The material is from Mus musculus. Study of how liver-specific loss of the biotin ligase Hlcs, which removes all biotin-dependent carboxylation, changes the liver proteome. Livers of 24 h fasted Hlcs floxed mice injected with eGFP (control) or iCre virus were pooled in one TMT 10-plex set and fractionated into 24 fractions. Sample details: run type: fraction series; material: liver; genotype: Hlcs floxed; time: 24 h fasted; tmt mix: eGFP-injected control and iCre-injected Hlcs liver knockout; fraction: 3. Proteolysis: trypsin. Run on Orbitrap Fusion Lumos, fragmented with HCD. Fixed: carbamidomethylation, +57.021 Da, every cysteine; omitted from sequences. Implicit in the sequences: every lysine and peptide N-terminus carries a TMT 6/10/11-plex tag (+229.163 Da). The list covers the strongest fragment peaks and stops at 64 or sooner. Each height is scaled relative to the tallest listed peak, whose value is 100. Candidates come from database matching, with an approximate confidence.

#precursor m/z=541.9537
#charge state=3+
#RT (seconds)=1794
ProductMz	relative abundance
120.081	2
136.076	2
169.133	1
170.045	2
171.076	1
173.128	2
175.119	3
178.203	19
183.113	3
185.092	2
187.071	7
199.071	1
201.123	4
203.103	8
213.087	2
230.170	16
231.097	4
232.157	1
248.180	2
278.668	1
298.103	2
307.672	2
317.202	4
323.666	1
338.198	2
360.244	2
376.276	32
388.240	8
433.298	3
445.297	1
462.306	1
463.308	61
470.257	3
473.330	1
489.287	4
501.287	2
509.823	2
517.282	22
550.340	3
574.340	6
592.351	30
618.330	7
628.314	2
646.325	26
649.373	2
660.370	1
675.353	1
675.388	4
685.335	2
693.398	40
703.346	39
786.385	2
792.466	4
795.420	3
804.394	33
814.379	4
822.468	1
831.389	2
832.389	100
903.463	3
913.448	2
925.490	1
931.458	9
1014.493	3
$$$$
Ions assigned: y1 +K at 376.28, y2 +S at 463.31, y2^2 at 232.16, y3 +E at 592.35, y4 +T at 693.40, y5 +V at 792.47, b1 +S at 317.20, b2 +A at 388.24, b3 +E at 517.28, b4 +E at 646.33, b5 +G at 703.35, b6 +E at 832.39, b7 +V at 931.46, y2-18 at 445.30, y3-18 at 574.34, y4-18 at 675.39, y4-18^2 at 338.20, b4-18 at 628.31, b5-18 at 685.34, b6-18 at 814.38, b7-18 at 913.45, b8-18 at 1014.49, a2 at 360.24, a3 at 489.29, a4 at 618.33, a5 at 675.35, a6 at 804.39, a7 at 903.46, int. VT-28 at 173.13, int. VT-18 at 183.11, int. EG at 187.07, int. VT at 201.12, int. TE-28 at 203.10, int. TE-18 at 213.09, int. TE at 231.10, whole tag at 230.17
Sequence: SAEEGEVTESK - confident
Modifications: only the fixed ones; Molecular formula: C62[13C]8H116N14[15N]2O27; Matched intensity: 87%; Protein match: 182 kDa tankyrase-1-binding protein (Tnks1bp1, P58871); Residues: 1657-1667; Measured neutral mass: 1622.839 Da; Stretches of unproven order: none